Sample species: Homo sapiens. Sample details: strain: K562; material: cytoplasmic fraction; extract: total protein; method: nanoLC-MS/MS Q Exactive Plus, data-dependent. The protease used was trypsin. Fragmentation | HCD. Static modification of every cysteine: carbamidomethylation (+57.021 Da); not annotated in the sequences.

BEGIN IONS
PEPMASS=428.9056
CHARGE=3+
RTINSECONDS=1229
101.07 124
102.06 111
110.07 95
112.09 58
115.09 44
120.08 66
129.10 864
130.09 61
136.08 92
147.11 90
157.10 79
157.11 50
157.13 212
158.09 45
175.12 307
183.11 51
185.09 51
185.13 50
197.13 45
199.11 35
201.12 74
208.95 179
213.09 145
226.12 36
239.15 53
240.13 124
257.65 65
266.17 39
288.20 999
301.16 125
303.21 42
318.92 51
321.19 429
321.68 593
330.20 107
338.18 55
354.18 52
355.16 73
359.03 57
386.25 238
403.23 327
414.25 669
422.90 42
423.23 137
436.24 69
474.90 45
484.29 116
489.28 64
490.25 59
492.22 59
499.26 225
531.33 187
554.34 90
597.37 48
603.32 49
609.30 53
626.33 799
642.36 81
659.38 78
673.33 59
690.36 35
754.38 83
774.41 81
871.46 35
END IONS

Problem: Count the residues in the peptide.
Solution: 11 residues long.

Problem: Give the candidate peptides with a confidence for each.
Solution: {"RGSLPDQKDLR": 0.99}

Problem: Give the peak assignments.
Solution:
mz,ion
175.12,y1
288.20,y2
403.23,y3
531.33,y4
266.17,y4++
659.38,y5
330.20,y5++
774.41,y6
871.46,y7
436.24,y7++
301.16,b3
414.25,b4
626.33,b6
754.38,b7
499.26,b9++
157.11,y1-H2O
158.09,y1-NH3
257.65,y4-NH3++
642.36,y5-NH3
321.19,y5-H2O++
321.68,y5-NH3++
609.30,b6-NH3
490.25,b9-H2O++
386.25,a4
422.90,precursor-H2O+++
423.23,precursor-NH3+++
183.11,int. SL-H2O
185.09,int. PD-CO
201.12,int. SL
213.09,int. PD
101.07,Imm-Q
112.09,Imm-R-NH3

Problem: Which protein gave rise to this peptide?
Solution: F-box only protein 42 (FBXO42, Q6P3S6), residues 486 to 496.

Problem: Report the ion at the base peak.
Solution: m/z 288.20 is assigned as y2, that is, the last 2 residues (LR), charge 1+.

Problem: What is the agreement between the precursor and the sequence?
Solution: We calculate m/z 428.9055, so the error is +0.3 ppm.